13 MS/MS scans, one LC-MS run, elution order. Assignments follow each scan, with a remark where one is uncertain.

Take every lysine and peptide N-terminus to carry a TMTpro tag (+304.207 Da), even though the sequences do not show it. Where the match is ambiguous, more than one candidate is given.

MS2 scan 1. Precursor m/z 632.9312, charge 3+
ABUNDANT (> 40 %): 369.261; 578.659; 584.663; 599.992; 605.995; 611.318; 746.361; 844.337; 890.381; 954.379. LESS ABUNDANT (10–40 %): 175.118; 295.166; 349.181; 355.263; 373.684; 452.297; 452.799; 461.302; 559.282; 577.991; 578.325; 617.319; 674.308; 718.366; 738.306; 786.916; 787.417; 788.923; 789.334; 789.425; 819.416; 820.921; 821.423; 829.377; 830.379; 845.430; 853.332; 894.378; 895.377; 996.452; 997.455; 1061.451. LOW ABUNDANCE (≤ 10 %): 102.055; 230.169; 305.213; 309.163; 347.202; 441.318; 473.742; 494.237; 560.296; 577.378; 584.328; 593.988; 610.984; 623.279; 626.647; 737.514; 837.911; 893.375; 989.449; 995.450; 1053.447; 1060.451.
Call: GES(ph)GEVTDDEM(ox)ATR, very likely
Precursor mass error: -3.3 ppm; Matched intensity: 32%; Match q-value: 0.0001; Order not fixed by the main ion series: G1-E5, A12-T13
Fragment matches: 102.055 Imm-E, 175.118 y1, 305.213 intact tag, 347.202 y3, 494.237 y4, 559.282 y5-CH4SO, 560.296 b3-H3PO4, 617.319 b4-H3PO4, 623.279 y5, 674.308 y6-CH4SO, 738.306 y6, 746.361 b5-H3PO4, 789.334 y7-CH4SO, 844.337 b5, 845.430 b6-H3PO4, 853.332 y7, 890.381 y8-CH4SO, 954.379 y8, 989.449 y9-CH4SO, 1053.447 y9

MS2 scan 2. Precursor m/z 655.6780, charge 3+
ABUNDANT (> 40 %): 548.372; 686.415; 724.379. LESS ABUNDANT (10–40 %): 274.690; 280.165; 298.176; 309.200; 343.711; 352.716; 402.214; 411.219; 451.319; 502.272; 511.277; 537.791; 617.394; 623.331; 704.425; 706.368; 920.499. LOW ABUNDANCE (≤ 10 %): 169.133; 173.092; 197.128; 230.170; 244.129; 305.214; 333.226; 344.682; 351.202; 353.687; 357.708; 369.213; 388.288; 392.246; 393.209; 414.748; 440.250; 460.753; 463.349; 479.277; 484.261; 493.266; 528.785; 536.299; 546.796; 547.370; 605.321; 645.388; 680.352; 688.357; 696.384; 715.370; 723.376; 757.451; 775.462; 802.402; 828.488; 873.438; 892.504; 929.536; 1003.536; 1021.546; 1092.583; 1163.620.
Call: SSGSTPVTAASS(ph)PK, near certain
Precursor mass error: +0.5 ppm; Matched intensity: 66%; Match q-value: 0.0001; Order not fixed by the main ion series: P6-V7
Fragment matches: 169.133 int PV-CO, 173.092 int TA, 197.128 int PV, 244.129 int TAA, 274.690 y2++, 280.165 int TPV-H2O, 298.176 int TPV, 305.214 intact tag, 309.200 y3-H3PO4++, 352.716 y4-H3PO4++, 369.213 int PVTA, 392.246 b1, 440.250 int PVTAA, 451.319 y1, 479.277 b2, 536.299 b3, 548.372 y2, 605.321 b4-H2O, 617.394 y3-H3PO4, 623.331 b4, 696.384 a5, 704.425 y4-H3PO4, 706.368 b5-H2O, 715.370 y3, 724.379 b5, 775.462 y5-H3PO4, 802.402 y4, 873.438 y5, 892.504 a7, 920.499 b7, 1003.536 b8-H2O, 1021.546 b8, 1092.583 b9, 1163.620 b10

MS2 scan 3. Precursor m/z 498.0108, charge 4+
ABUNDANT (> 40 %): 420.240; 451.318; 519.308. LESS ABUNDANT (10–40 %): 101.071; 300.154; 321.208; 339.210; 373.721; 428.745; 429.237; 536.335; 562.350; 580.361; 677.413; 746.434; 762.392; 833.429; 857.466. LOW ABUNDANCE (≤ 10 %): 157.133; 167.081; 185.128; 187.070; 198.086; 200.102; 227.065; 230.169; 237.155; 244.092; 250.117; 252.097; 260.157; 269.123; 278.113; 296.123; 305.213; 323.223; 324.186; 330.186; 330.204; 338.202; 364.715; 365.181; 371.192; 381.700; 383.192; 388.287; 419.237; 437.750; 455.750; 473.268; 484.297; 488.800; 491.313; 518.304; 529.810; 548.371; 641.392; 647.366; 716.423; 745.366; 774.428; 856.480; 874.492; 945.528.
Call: DVQDAIAQS(ph)PEK, near certain
Precursor mass error: +1.4 ppm; Matched intensity: 69%; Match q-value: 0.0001; Order not fixed by the main ion series: I6-S9
Fragment matches: 101.071 Imm-Q, 157.133 int AI-CO, 185.128 int AI, 187.070 int DA, 200.102 int AQ, 244.092 int QD, 300.154 int DAI, 305.213 intact tag, 330.204 y3-H2O++, 339.210 y3++, 371.192 int DAIA, 373.721 y4-H3PO4++, 420.240 b1, 437.750 y5-H3PO4++, 451.318 y1, 473.268 y6-H3PO4++, 491.313 a2, 519.308 b2, 529.810 y7-H3PO4++, 562.350 y2-H2O, 580.361 y2, 647.366 b3, 677.413 y3, 745.366 b4-NH3, 746.434 y4-H3PO4, 762.392 b4, 833.429 b5, 874.492 y5-H3PO4, 945.528 y6-H3PO4

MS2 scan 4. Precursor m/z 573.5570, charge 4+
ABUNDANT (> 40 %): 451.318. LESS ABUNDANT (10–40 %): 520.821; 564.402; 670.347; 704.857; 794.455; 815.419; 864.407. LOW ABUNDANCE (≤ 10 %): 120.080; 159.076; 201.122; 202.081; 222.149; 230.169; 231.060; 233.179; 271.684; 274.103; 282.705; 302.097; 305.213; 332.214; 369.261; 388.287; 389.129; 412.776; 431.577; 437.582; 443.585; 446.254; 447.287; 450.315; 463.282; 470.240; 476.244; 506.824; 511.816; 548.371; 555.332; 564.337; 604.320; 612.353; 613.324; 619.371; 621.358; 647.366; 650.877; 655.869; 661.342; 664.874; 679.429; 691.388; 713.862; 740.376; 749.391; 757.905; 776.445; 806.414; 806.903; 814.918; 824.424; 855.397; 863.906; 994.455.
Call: KSS(ph)FSNSADDIK, very likely; KS(ph)SFSNSADDIK, long shot
Precursor mass error: -1.7 ppm; Matched intensity: 73%; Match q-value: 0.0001; Order not fixed by the main ion series: S3-S5
Fragment matches (first sequence): 120.080 Imm-F, 159.076 int SA, 202.081 int SN, 231.060 int DD, 274.103 int SAD, 282.705 y2++, 302.097 int ADD, 305.213 intact tag, 369.261 b1++, 389.129 int SADD, 412.776 b2++, 447.287 b3-H3PO4++, 451.318 y1, 520.821 b4-H3PO4++, 564.337 b5-H3PO4++, 564.402 y2, 604.320 b5-H2O++, 613.324 b5++, 621.358 b6-H3PO4++, 661.342 b6-H2O++, 664.874 b7-H3PO4++, 670.347 b6++, 679.429 y3, 704.857 b7-H2O++, 713.862 b7++, 740.376 b8-H2O++, 757.905 b9-H3PO4++, 776.445 y4-H2O, 794.455 y4, 815.419 b10-H3PO4++, 855.397 b10-H2O++, 864.407 b10++

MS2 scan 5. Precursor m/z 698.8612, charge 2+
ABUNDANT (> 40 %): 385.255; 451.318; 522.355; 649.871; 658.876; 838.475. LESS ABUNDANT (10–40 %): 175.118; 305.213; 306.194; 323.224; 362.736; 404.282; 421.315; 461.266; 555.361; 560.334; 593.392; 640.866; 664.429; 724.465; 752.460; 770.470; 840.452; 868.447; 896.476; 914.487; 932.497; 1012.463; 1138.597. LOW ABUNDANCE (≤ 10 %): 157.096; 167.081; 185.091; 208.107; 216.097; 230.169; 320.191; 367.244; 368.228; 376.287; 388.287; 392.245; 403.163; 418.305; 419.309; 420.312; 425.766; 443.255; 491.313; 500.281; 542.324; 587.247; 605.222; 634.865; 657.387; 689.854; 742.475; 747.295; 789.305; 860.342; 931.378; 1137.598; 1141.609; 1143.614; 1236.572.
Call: SS(ph)PQLDPLR, near certain
Precursor mass error: -0.4 ppm; Matched intensity: 33%; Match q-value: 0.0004; Order not fixed by the main ion series: P3-L5, P7-L8
Fragment matches: 175.118 y1, 305.213 intact tag, 367.244 y3-H2O, 368.228 y3-NH3, 385.255 y3, 392.245 b1, 461.266 b2-H3PO4, 500.281 y4, 649.871 p-H3PO4++, 689.854 p-H2O++, 838.475 y7, 914.487 b6-H3PO4, 1012.463 b6

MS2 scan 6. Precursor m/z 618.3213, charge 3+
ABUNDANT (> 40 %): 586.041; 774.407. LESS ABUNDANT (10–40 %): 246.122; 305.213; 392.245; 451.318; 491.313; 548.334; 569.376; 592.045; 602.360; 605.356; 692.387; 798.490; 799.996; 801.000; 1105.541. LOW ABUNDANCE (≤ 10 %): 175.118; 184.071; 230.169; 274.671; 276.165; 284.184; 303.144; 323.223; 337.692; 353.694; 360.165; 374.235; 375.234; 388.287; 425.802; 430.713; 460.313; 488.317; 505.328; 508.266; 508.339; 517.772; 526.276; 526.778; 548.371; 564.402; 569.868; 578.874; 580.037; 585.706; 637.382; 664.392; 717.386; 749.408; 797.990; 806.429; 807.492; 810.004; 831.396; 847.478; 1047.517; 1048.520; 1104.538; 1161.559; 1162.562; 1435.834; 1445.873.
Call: SVGGSGGGS(-h2o)FGDNLVTR, very likely
Precursor mass error: +1.1 ppm; Matched intensity: 36%; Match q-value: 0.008; Order not fixed by the main ion series: G8-F10
Fragment matches: 175.118 y1, 184.071 int GGS(-h2o), 276.165 y2, 305.213 intact tag, 375.234 y3, 392.245 b1, 488.317 y4, 491.313 b2, 548.334 b3, 602.360 y5, 605.356 b4, 664.392 a5, 692.387 b5, 717.386 y6, 749.408 b6, 774.407 y7, 806.429 b7, 1047.517 y10, 1048.520 y10 iso1, 1104.538 y11, 1161.559 y12, 1162.562 y12 iso1

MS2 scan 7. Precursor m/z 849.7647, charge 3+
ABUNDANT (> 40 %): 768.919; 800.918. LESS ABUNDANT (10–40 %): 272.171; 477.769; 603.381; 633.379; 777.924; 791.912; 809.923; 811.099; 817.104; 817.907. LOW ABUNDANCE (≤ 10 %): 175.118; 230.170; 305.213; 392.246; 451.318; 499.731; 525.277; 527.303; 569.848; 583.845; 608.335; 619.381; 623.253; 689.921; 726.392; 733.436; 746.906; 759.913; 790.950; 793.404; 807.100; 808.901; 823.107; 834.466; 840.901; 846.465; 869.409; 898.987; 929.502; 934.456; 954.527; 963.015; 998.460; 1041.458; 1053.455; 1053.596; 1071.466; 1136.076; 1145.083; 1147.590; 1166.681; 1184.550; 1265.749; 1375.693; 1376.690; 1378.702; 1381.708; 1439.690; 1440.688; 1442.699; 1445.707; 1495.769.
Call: RPPSPDVIVLSDSEQPSS(ph)PR, very likely; RPPSPDVIVLSDSEQPS(ph)SPR, long shot
Precursor mass error: +0.8 ppm; Matched intensity: 29%; Order not fixed by the main ion series: R1-D6, P16-S18
Fragment matches (first sequence): 175.118 y1, 272.171 y2, 305.213 intact tag, 477.769 b6++, 525.277 y5-H3PO4, 527.303 b7++, 583.845 b8++, 623.253 y5, 633.379 b9++, 689.921 b10++, 733.436 b11++, 790.950 b12++, 817.104 p-H3PO4+++, 834.466 b13++, 869.409 y8-H3PO4, 898.987 b14++, 954.527 b6, 963.015 b15++, 1053.596 b7, 1071.466 y10-H3PO4, 1166.681 b8, 1184.550 y11-H3PO4, 1265.749 b9, 1495.769 y14-H3PO4

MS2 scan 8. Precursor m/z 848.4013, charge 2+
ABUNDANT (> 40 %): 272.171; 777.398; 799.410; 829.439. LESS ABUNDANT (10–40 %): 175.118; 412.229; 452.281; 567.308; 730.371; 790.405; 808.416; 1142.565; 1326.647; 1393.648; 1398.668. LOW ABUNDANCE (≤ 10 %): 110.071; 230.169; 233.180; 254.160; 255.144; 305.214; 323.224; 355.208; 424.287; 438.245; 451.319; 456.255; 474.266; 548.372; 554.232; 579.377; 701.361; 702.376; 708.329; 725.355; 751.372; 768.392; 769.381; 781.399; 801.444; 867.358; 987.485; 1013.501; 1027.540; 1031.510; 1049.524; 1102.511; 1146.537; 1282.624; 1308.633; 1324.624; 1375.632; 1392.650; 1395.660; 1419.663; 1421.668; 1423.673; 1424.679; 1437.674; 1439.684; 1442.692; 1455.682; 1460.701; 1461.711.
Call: FDYVPTDTT(ph)PR, near certain
Precursor mass error: +0.2 ppm; Matched intensity: 53%; Order not fixed by the main ion series: P5-T6, T8-T9
Fragment matches: 175.118 y1, 254.160 y2-H2O, 255.144 y2-NH3, 272.171 y2, 305.214 intact tag, 355.208 y3-H3PO4, 424.287 a1, 452.281 b1, 456.255 y4-H3PO4, 554.232 y4, 567.308 b2, 702.376 a3, 730.371 b3, 769.381 y7-H3PO4, 799.410 p-H3PO4++, 801.444 a4, 829.439 b4, 867.358 y7, 1027.540 b6, 1031.510 y9-H3PO4, 1142.565 b7, 1146.537 y10-H3PO4, 1326.647 b9-H3PO4

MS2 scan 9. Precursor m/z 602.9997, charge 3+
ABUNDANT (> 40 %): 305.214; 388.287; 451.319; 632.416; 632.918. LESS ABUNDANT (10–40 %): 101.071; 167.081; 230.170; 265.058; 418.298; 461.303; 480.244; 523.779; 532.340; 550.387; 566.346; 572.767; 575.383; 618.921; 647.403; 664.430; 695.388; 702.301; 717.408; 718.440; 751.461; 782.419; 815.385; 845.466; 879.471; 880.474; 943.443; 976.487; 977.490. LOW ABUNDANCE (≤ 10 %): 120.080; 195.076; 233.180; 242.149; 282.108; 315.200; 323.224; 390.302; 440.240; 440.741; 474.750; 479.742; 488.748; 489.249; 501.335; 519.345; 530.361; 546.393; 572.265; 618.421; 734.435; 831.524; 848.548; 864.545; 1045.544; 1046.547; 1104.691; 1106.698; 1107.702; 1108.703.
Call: ST(ph)ELQISNVK, toss-up; S(ph)TELQISNVK, toss-up
Fragment matches (first sequence): 101.071 Imm-Q, 305.214 intact tag, 451.319 y1, 550.387 y2, 647.403 y3-NH3, 664.430 y3, 702.301 b3, 717.408 b4-H3PO4, 734.435 y4-NH3, 751.461 y4, 815.385 b4, 845.466 b5-H3PO4, 864.545 y5, 943.443 b5

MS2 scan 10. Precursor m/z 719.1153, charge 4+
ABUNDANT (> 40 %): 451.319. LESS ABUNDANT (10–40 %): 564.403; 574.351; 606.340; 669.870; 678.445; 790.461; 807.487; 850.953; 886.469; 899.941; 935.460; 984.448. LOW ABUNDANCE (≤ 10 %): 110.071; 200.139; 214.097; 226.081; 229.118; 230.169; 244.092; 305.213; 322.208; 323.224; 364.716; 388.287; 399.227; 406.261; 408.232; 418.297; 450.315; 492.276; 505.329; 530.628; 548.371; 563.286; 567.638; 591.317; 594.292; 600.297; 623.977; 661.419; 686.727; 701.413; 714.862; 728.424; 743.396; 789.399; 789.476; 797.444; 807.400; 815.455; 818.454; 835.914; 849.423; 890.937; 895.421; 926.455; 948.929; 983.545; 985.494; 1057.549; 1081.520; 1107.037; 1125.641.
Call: TVS(ph)PGSVS(ph)PIHGQGQAVENLK, near certain
Precursor mass error: -2.1 ppm; Matched intensity: 61%; Order not fixed by the main ion series: S3-Q15
Fragment matches: 110.071 Imm-H, 226.081 int EN-H2O, 229.118 int VE, 244.092 int EN, 305.213 intact tag, 406.261 b1, 451.319 y1, 505.329 b2, 564.403 y2, 574.351 b3-H3PO4, 661.419 y3-NH3, 678.445 y3, 714.862 p-NH3++++, 728.424 b5-H3PO4, 789.476 y4-H2O, 790.461 y4-NH3, 807.400 b13-H3PO4++, 807.487 y4, 815.455 b6-H3PO4, 835.914 b14-H3PO4++, 895.421 b6-H2O, 899.941 b15-H3PO4++, 935.460 b16-H3PO4++, 948.929 b15++, 984.448 b16++, 1081.520 b8-H3PO4

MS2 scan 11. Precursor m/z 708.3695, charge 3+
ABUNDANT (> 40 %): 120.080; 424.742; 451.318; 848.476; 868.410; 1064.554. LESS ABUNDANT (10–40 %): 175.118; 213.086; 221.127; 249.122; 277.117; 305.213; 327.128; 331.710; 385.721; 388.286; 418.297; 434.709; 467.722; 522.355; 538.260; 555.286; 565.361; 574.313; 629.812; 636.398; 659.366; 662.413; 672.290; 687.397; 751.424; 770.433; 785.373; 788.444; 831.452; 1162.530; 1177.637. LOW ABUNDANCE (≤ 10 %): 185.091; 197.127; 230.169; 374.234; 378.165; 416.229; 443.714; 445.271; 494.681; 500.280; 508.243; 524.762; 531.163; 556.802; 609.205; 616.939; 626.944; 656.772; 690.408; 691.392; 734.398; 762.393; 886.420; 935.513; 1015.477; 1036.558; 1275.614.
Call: S(ph)AELTFELPDNAK, near certain
Precursor mass error: +1.0 ppm; Matched intensity: 67%; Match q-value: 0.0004; Order not fixed by the main ion series: S1-E3, F6-E7
Fragment matches: 120.080 Imm-F, 185.091 int PD-CO, 213.086 int PD, 221.127 int TF-CO, 249.122 int TF, 277.117 int FE, 305.213 intact tag, 327.128 int PDN, 378.165 int TFE, 416.229 y5-NH3++, 424.742 y5++, 445.271 b2-H3PO4, 451.318 y1, 522.355 y2, 574.313 b3-H3PO4, 636.398 y3, 672.290 b3, 687.397 b4-H3PO4, 734.398 y4-NH3, 751.424 y4, 785.373 b4, 788.444 b5-H3PO4, 831.452 y5-NH3, 848.476 y5, 868.410 b5-H2O, 886.420 b5, 935.513 b6-H3PO4, 1015.477 b6-H2O, 1064.554 b7-H3PO4, 1162.530 b7, 1177.637 b8-H3PO4, 1275.614 b8

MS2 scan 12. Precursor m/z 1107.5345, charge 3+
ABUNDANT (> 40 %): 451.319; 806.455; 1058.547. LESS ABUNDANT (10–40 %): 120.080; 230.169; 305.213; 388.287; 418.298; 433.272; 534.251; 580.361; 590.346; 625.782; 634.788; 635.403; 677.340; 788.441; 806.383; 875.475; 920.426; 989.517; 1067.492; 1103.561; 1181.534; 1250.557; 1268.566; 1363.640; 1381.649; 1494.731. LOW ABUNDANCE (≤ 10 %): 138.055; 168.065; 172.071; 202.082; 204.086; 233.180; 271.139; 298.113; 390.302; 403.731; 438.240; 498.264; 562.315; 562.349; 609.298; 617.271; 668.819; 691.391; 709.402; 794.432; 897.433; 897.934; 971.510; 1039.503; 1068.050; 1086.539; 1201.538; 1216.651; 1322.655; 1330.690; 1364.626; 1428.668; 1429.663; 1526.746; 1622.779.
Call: QEDENFNSLLQNGVNLNNS(ph)PEEK, near certain
Precursor mass error: -1.1 ppm; Matched intensity: 68%; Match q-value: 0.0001; Order not fixed by the main ion series: N12-V14, N15-L16, N17-S19
Fragment matches: 120.080 Imm-F, 172.071 int NG, 202.082 int NS, 271.139 int NGV, 305.213 intact tag, 403.731 y4++, 433.272 b1, 438.240 y5-H3PO4++, 451.319 y1, 562.315 b2, 562.349 y2-H2O, 580.361 y2, 677.340 b3, 691.391 y3-H2O, 709.402 y3, 788.441 y4-H2O, 806.383 b4, 806.455 y4, 875.475 y5-H3PO4, 920.426 b5, 989.517 y6-H3PO4, 1039.503 a6, 1067.492 b6, 1103.561 y7-H3PO4, 1181.534 b7, 1201.538 y7, 1216.651 y8-H3PO4, 1250.557 b8-H2O, 1268.566 b8, 1330.690 y9-H3PO4, 1363.640 b9-H2O, 1364.626 b9-NH3, 1381.649 b9, 1428.668 y9, 1429.663 y9 iso1, 1494.731 b10, 1622.779 b11

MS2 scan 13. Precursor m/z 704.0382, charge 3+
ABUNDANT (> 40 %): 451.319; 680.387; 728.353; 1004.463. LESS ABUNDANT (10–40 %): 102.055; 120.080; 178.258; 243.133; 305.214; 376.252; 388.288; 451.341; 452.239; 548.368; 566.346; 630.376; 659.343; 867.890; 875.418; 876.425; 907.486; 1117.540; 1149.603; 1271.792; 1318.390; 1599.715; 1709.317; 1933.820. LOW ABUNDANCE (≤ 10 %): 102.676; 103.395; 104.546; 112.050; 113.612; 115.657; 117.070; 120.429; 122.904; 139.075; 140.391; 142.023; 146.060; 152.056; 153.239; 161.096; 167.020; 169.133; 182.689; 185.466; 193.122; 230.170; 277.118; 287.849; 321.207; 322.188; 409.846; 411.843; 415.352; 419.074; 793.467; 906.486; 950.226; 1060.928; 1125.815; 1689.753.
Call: T(ph)LEFELEALNDK, very likely
Precursor mass error: +1.7 ppm; Matched intensity: 50%; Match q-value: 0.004; Order not fixed by the main ion series: T1-E3, E7-A8
Fragment matches: 102.055 Imm-E, 120.080 Imm-F, 243.133 int LE, 277.118 int EF, 305.214 intact tag, 451.319 y1, 566.346 y2, 630.376 b3-H3PO4, 680.387 y3, 728.353 b3, 793.467 y4, 875.418 b4, 876.425 b4 iso1, 906.486 b5-H3PO4, 1004.463 b5, 1117.540 b6

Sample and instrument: Phosphoproteomics runs (pSer/pThr/pTyr) of TMT-labelled multiplexed samples, acquired in several TMT batches, each fractionated before LC-MS. For digestion, trypsin was used. Fragmented by HCD.